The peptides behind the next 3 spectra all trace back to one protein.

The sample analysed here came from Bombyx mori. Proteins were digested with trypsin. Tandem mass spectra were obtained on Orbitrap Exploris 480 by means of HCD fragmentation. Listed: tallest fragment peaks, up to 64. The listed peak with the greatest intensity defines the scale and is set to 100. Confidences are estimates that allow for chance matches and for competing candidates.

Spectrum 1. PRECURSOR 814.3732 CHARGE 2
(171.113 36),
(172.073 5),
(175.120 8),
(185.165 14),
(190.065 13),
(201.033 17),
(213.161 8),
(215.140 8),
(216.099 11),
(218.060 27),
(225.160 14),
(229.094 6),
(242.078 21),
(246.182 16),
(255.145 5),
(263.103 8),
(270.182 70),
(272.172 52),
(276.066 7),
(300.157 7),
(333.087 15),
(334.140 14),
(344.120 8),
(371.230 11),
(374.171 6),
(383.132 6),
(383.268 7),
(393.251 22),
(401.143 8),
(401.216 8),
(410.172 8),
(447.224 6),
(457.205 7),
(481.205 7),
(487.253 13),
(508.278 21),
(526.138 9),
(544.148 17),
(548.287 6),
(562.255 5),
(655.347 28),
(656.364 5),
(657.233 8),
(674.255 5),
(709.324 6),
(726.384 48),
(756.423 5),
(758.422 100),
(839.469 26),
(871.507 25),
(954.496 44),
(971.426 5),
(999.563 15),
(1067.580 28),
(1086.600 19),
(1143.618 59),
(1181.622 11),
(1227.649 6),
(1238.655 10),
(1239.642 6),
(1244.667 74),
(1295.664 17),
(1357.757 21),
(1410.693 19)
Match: GC[+57.0215]N[+0.9840]GGNLDIAFDFVK
Confidence: 99%
Peak identities: 190.065 = a2, 218.060 = b2, 229.094 = GGN internal, 246.182 = y2, 300.157 = DIA internal, 333.087 = b3, 334.140 = AFD internal, 344.120 = N[+0.9840]GGN internal, 393.251 = y3, 410.172 = FDF internal, 447.224 = DIAF internal, 508.278 = y4, 544.148 = b6-17, 655.347 = y5, 657.233 = b7-17, 674.255 = b7, 726.384 = y6, 839.469 = y7, 954.496 = y8, 1067.580 = y9, 1181.622 = y10, 1238.655 = y11, 1295.664 = y12, 1410.693 = y13

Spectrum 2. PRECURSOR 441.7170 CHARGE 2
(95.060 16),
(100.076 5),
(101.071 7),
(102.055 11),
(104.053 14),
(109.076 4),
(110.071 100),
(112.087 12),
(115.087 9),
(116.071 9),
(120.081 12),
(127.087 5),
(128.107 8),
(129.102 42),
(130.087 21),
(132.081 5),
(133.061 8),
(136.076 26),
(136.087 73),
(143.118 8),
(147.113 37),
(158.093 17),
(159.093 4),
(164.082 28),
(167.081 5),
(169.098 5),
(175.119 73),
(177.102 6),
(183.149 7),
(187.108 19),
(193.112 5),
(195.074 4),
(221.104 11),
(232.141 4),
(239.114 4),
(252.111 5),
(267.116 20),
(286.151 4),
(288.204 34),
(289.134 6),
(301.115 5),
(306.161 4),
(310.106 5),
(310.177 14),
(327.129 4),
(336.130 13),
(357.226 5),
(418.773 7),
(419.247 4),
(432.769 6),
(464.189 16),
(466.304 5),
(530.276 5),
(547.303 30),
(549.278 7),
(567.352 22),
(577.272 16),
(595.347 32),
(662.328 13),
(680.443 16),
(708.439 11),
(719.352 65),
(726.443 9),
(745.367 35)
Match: [+26.0157]-HGDQLMR
Confidence: 85%
Also possible: another sequence or form (confidence 15%)
Peak identities: 101.071 = imm Q, 104.053 = imm M, 110.071 = imm H, 112.087 = imm R-17, 136.087 = a1, 158.093 = y1-17, 164.082 = b1, 175.119 = y1, 193.112 = a2, 221.104 = b2, 289.134 = y2-17, 301.115 = GDQ internal, 306.161 = y2, 336.130 = b3, 419.247 = y3, 464.189 = b4, 530.276 = y4-17, 547.303 = y4, 549.278 = a5, 577.272 = b5, 662.328 = y5, 719.352 = y6

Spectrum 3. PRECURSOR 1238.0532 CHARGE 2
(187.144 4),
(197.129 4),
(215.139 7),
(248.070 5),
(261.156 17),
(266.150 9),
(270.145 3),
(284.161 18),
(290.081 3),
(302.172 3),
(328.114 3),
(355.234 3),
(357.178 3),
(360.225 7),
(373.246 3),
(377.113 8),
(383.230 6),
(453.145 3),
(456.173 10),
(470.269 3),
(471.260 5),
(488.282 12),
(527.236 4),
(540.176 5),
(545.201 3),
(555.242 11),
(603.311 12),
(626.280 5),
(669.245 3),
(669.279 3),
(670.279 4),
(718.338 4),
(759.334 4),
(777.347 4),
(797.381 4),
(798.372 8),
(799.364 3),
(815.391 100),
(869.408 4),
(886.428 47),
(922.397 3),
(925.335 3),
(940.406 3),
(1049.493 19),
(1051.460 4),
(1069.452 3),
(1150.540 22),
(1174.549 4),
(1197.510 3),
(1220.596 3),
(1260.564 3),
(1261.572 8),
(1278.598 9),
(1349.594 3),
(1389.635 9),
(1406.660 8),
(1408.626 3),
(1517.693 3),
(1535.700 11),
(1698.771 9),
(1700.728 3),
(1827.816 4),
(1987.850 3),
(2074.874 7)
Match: ITSVSC[+57.0215]EYEQQTYAPDDQVNK
Confidence: 99%
Peak identities: 187.144 = a2, 197.129 = b2-18, 215.139 = b2, 248.070 = SC[+57.0215] internal, 261.156 = y2, 284.161 = b3-18, 290.081 = C[+57.0215]E internal, 302.172 = b3, 328.114 = PDD internal, 360.225 = y3, 377.113 = SC[+57.0215]E internal, 383.230 = b4-18, 453.145 = C[+57.0215]EY internal, 456.173 = PDDQ internal, 471.260 = y4-17, 488.282 = y4, 540.176 = SC[+57.0215]EY internal, 555.242 = PDDQV internal, 603.311 = y5, 718.338 = y6, 759.334 = b7-18, 777.347 = b7, 797.381 = y7-18, 798.372 = y7-17, 815.391 = y7, 869.408 = y8-17, 886.428 = y8, 922.397 = b8-18, 940.406 = b8, 1049.493 = y9, 1069.452 = b9, 1150.540 = y10, 1197.510 = b10, 1261.572 = y11-17, 1278.598 = y11, 1389.635 = y12-17, 1406.660 = y12, 1517.693 = y13-18, 1535.700 = y13, 1698.771 = y14, 1827.816 = y15, 2074.874 = y17

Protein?
TIN-ag-RP (100144548, A0MA79).

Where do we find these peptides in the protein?
ITSVSCEYEQQTYAPDDQVNK (85-105), GCNGGNLDIAFDFVK (251-265), HGDQLMR (340-346).

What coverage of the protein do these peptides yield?
43 of the 404 residues, or 11%.